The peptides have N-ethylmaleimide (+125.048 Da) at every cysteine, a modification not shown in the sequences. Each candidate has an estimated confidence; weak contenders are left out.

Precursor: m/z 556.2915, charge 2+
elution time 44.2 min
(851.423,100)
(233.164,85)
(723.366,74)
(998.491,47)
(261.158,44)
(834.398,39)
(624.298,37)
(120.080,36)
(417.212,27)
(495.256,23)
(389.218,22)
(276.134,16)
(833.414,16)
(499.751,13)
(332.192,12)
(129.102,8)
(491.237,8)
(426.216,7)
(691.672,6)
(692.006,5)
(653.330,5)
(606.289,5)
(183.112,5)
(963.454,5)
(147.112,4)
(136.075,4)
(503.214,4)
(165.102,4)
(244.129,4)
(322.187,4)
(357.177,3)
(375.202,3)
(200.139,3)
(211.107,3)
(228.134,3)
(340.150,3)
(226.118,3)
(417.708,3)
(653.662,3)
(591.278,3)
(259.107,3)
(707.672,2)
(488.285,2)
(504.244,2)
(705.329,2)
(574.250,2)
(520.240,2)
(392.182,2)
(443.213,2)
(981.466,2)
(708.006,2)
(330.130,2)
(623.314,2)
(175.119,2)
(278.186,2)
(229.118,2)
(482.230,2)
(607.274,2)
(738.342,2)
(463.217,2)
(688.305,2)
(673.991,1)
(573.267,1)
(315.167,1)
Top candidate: IFQVEYANK
Certainty: 0.99
Runners-up: n/a
Formula: C52H78N12O15 | Calculated mass: 1110.5710 Da | Precursor mass error: -2.3 ppm | Intensity explained: 89%
Fragment ions: y(1) +K = 147.112 | y(3) +AN = 332.192 | y(4) +Y = 495.256 | y(5) +E = 624.298 | y(6) +V = 723.366 | y(7)^2 +Q = 426.216 | y(8) +F = 998.491 | y(8)^2 = 499.751 | b(2) +IF = 261.158 | b(3) +Q = 389.218 | b(4) +V = 488.285 | b(7) +EYA = 851.423 | y(1)-H2O = 129.102 | y(2)-NH3 = 244.129 | y(3)-NH3 = 315.167 | y(5)-H2O = 606.289 | y(5)-NH3 = 607.274 | y(7)-H2O^2 = 417.212 | y(8)-NH3 = 981.466 | y(8)-NH3^2 = 491.237 | b(7)-H2O = 833.414 | b(7)-NH3 = 834.398 | a(2) = 233.164 | internal QV-CO = 200.139 | internal VE-H2O = 211.107 | internal QV = 228.134 | internal VE = 229.118 | internal FQ = 276.134 | internal QVE = 357.177 | internal FQV = 375.202 | internal VEY = 392.182 | internal VEYA = 463.217 | internal FQVE = 504.244 | internal QVEY = 520.240 | imm(F) = 120.080 | imm(Y) = 136.075

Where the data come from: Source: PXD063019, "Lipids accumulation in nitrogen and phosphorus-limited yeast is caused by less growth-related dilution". Organisms in this study: Yarrowia lipolytica and Rhodotorula toruloides. The sample: strain: IFO0880; material: cells; method: label-free data-dependent acquisition, Orbitrap Fusion Lumos. Enzymatic digestion was performed using trypsin. Fragmentation | HCD.